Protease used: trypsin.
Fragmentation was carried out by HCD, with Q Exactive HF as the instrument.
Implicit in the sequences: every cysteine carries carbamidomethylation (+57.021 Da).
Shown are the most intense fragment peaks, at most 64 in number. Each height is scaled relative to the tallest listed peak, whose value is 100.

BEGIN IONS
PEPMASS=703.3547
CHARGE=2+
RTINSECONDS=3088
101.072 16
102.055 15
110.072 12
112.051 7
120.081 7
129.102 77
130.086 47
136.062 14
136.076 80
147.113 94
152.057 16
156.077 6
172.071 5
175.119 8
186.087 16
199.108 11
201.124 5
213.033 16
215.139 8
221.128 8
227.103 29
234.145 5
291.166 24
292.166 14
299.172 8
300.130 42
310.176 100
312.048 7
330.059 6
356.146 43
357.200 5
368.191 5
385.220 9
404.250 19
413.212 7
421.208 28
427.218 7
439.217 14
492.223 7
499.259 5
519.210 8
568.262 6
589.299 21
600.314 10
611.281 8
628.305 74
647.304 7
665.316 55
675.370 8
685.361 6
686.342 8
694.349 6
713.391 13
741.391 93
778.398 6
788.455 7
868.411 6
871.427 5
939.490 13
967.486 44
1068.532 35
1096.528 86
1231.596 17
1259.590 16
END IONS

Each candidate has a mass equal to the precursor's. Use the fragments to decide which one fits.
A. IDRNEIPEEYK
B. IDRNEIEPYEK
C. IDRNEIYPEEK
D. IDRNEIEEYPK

Selected: A, IDRNEIPEEYK. The counts of b and y ions that match are 14 for A, 11 for B, 9 for C and 9 for D.

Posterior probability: 0.99
Peak labels: 102.055: imm(E), 129.102: y1-H2O, 130.086: y1-NH3, 136.076: imm(Y), 147.113: y1, 199.108: internal PE-CO, 201.124: a2, 227.103: internal PE, 292.166: y2-H2O, 310.176: y2, 356.146: internal PEE, 368.191: b3-NH3, 385.220: b3, 421.208: y3-H2O, 439.217: y3, 499.259: b4, 519.210: internal PEEY, 568.262: y4, 589.299: y9^2+, 600.314: a5, 611.281: b5-NH3, 628.305: b5, 647.304: y5-H2O, 665.316: y5, 694.349: parent-H2O^2+, 713.391: a6, 741.391: b6, 778.398: y6, 939.490: a8, 967.486: b8, 1068.532: a9, 1096.528: b9, 1231.596: a10, 1259.590: b10